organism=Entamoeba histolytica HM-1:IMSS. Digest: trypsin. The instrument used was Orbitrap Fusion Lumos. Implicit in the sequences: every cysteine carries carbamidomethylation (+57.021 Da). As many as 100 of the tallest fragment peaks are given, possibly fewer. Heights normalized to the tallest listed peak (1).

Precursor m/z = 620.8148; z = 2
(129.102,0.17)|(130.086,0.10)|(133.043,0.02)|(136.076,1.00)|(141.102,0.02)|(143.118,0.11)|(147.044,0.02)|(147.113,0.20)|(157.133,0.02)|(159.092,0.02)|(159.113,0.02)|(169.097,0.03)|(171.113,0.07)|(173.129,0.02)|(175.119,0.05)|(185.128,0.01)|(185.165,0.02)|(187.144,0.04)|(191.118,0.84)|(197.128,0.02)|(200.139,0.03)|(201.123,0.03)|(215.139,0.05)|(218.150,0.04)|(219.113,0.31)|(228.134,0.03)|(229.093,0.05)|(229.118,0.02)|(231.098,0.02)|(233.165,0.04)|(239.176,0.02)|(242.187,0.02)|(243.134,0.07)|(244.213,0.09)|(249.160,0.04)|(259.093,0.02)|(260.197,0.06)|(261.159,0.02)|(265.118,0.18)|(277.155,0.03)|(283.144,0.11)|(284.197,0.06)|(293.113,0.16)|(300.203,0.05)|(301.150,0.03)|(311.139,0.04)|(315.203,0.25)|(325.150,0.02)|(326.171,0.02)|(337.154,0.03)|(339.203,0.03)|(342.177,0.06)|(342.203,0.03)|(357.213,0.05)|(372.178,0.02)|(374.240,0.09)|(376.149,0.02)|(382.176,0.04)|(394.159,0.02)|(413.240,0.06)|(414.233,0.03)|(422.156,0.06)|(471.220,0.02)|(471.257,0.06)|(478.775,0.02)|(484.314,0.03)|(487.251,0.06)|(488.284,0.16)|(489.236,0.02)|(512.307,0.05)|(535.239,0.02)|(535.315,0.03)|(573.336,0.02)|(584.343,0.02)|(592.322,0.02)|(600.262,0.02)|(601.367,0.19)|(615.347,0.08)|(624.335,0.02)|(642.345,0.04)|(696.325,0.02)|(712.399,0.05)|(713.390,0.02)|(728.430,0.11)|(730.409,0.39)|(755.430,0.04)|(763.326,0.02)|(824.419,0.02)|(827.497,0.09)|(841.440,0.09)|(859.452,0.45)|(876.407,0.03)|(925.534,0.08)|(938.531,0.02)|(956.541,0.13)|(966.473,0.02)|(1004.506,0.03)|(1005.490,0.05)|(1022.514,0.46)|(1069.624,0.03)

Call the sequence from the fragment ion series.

At charge 2+, a precursor m/z of 620.8148 gives a neutral mass of 1239.615 Da.

The y series goes from the C-terminus, and its starting value is water plus a proton (19.018):
y1 147.113: +128.095 = K
y2 260.197: +113.084 = L/I
y3 374.240: +114.043 = N
y4 488.284: +114.044 = N
y5 601.367: +113.083 = L/I
y6 730.409: +129.042 = E
y7 859.452: +129.043 = E
y8 1022.514: +163.062 = Y
Delta mass, final y ion to intact peptide (MH+): 218.11 = a gap, perhaps A + F

b ions read from the N-terminal end; the starting point is a proton (1.007):
b2 219.113: +218.106 = a gap, perhaps A + F
b3 382.176: +163.063 = Y

Partial sequence: <218.106>YEELNNLK. Each L may be isoleucine.

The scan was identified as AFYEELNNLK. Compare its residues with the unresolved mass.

218.106 = AF (calculated 218.106)
The whole peptide comes to 1239.614 Da, against 1239.615 measured.

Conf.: 99%
Marked peaks: y1-H2O 129.102, y1-NH3 130.086, immonium Y 136.076, y1 147.113, a2 191.118, internal-LN-CO 200.139, internal-EL-CO 215.139, b2 219.113, internal-LN 228.134, internal-NN 229.093, internal-EE-CO 231.098, y2-H2O 242.187, internal-EL 243.134, internal-EE 259.093, y2 260.197, internal-YE-CO 265.118, internal-FY-CO 283.144, internal-YE 293.113, internal-FY 311.139, internal-LNN 342.177, y3-NH3 357.213, internal-EEL 372.178, y3 374.240, b3 382.176, internal-YEE 422.156, internal-ELNN 471.220, y4-NH3 471.257, y4 488.284, internal-YEEL 535.239, y5-NH3 584.343, y5 601.367, y6-H2O 712.399, y6-NH3 713.390, y6 730.409, y7-H2O 841.440, y7 859.452, y8-H2O 1004.506, y8-NH3 1005.490, y8 1022.514